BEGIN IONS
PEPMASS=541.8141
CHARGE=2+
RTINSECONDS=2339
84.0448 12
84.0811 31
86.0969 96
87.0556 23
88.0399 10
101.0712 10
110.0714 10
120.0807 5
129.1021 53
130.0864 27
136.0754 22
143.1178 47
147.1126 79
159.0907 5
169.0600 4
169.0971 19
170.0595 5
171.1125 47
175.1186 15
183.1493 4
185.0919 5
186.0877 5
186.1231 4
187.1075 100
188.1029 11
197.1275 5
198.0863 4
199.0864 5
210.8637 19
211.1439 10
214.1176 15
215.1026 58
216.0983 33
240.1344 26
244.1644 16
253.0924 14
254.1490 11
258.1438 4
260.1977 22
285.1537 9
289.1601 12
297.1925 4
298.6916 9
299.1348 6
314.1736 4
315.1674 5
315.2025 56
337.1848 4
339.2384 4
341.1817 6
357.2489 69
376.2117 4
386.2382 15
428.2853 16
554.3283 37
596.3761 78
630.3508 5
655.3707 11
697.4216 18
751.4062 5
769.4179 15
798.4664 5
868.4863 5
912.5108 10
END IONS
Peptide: VANTTPAAPLK, 99%
Elemental formula: C48H83N13O15 | Monoisotopic mass: 1081.6132 Da | Precursor mass error: +0.5 ppm | Intensity explained: 59% | Cleavages seen: 8 of 10 | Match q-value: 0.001 | Observed mass: 1081.614 Da | Order not shown by the fragments: V1-A2, P6-A7
Ions assigned: 147.1126 y1; 260.1977 y2; 357.2489 y3; 428.2853 y4; 596.3761 y6; 298.6916 y6++; 697.4216 y7; 798.4664 y8; 912.5108 y9; 171.1125 b2; 285.1537 b3; 129.1021 y1-H2O; 130.0864 y1-NH3; 339.2384 y3-H2O; 143.1178 a2; 169.0971 int PA; 183.1493 int PL-CO; 186.0877 int AN; 188.1029 int NT-CO; 198.0863 int NT-H2O; 211.1439 int PL; 216.0983 int NT; 240.1344 int PAA; 337.1848 int PAAP; 341.1817 int TPAA; 84.0811 imm K-NH3; 86.0969 imm L/I; 87.0556 imm N

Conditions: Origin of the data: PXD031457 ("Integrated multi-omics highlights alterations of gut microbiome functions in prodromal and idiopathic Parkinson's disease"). Experimental condition: organism: human gut metagenome; material: feces; clinical group: idiopathic REM sleep behaviour disorder. Digestion was done with trypsin. Spectra from Q Exactive HF.